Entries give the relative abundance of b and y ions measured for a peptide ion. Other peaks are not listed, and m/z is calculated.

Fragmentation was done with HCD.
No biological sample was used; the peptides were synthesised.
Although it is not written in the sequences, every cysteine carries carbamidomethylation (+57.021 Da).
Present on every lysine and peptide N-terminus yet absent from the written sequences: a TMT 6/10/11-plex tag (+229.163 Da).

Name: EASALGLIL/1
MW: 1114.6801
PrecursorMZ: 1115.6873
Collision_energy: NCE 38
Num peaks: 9
245.186 2 y2
359.213 46 b1
430.250 36 b2
517.282 83 b3
588.319 93 b4
701.403 46 b5
758.425 100 b6
871.509 29 b7
984.593 5 b8

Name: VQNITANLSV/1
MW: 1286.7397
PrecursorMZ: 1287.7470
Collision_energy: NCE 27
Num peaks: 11
329.239 14 b1
457.297 21 b2
571.340 33 b3
684.424 76 b4
785.472 59 b5
831.457 1 y8
856.509 61 b6
959.516 5 y9
970.552 72 b7
1083.636 100 b8
1170.668 44 b9

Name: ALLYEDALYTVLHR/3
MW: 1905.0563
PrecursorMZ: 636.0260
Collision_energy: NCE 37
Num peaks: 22
175.119 28 y1
262.669 2 y4²⁺
301.207 10 b1
312.178 14 y2
313.193 3 y5²⁺
394.724 6 y6²⁺
414.291 30 b2
425.262 24 y3
451.266 3 y7²⁺
524.330 28 y4
527.375 100 b3
625.378 72 y5
690.439 58 b4
788.441 100 y6
819.481 17 b5
901.525 27 y7
934.508 81 b6
972.562 9 y8
1005.545 63 b7
1087.589 10 y9
1118.630 15 b8
1216.632 3 y10

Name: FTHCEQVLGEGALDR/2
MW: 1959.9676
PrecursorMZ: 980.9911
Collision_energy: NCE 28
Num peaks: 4
175.119 100 y1
377.239 33 b1
478.286 33 b2
531.289 33 y5

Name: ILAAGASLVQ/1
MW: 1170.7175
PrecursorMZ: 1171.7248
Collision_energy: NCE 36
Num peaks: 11
147.076 5 y1
246.145 5 y2
343.254 100 b1
456.338 93 b2
527.375 92 b3
598.413 46 b4
655.434 52 b5
726.471 41 b6
813.503 45 b7
926.587 8 b8
1025.656 4 b9

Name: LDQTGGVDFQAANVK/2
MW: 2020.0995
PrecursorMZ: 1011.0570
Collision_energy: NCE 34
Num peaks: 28
343.254 29 b1
376.276 76 y1
458.281 100 b2
475.344 27 y2
586.340 28 b3
589.387 33 y3
660.424 29 y4
687.387 23 b4
731.461 28 y5
744.409 12 b5
801.430 15 b6
859.520 13 y6
900.499 23 b7
1006.588 47 y7
1015.526 63 b8
1121.615 17 y8
1162.594 12 b9
1220.684 4 y9
1277.705 5 y10
1290.653 14 b10
1334.727 14 y11
1361.690 11 b11
1432.727 10 b12
1435.774 9 y12
1546.770 16 b13
1563.833 9 y13
1645.838 7 b14
1678.860 6 y14

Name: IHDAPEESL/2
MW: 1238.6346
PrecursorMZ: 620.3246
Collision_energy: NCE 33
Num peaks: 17
132.102 13 y1
219.134 26 y2
333.692 44 b4²⁺
343.254 11 b1
348.177 4 y3
382.219 18 b5²⁺
446.740 45 b6²⁺
480.313 11 b2
511.261 38 b7²⁺
554.777 15 b8²⁺
574.272 19 y5
595.340 61 b3
645.309 2 y6
666.377 100 b4
763.430 1 b5
892.473 10 b6
1021.515 8 b7

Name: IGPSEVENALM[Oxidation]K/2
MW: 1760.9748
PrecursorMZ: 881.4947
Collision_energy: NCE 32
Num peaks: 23
343.254 100 b1
376.276 48 y1
400.276 44 b2
523.311 18 y2
584.361 7 b4
636.395 11 y3
681.860 3 y10²⁺
707.432 9 y4
710.371 9 y11²⁺
713.403 27 b5
812.472 19 b6
821.475 16 y5
941.514 27 b7
950.518 14 y6
1049.586 10 y7
1055.557 13 b8
1126.594 21 b9
1178.629 3 y8
1239.678 24 b10
1265.661 2 y9
1362.714 12 y10
1386.714 8 b11
1419.735 38 y11

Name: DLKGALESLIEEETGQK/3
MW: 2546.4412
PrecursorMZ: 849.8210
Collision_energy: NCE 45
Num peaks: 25
345.197 37 b1
376.276 52 y1
408.273 9 b3²⁺
436.784 19 b4²⁺
472.302 69 b5²⁺
504.334 16 y2
528.845 42 b6²⁺
561.356 40 y3
593.366 100 b7²⁺
636.882 100 b8²⁺
662.403 32 y4
693.424 20 b9²⁺
749.966 4 b10²⁺
791.446 15 y5
814.487 4 b11²⁺
815.539 12 b3
872.561 13 b4
920.489 11 y6
943.598 17 b5
1049.531 15 y7
1056.682 7 b6
1162.615 6 y8
1185.724 14 b7
1272.756 9 b8
1385.840 3 b9

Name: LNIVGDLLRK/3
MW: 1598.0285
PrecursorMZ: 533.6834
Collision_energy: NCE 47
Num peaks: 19
266.692 4 y2²⁺
323.234 3 y3²⁺
343.254 40 b1
376.276 65 y1
379.776 53 y4²⁺
437.290 4 y5²⁺
457.297 100 b2
532.377 3 y2
570.381 50 b3
571.877 3 y8²⁺
612.387 4 b9²⁺
628.898 7 y9²⁺
669.450 10 b4
726.471 7 b5
758.545 10 y4
841.498 50 b6
930.593 10 y6
954.582 4 b7
1029.662 10 y7

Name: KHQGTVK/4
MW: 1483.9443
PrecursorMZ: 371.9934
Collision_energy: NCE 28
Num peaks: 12
284.853 16 b3³⁺
294.218 9 b1²⁺
303.861 43 b4³⁺
337.543 13 b5³⁺
362.747 70 b2²⁺
376.276 100 y1
426.776 14 b3²⁺
455.287 17 b4²⁺
475.344 41 y2
505.811 20 b5²⁺
576.392 13 y3
633.413 9 y4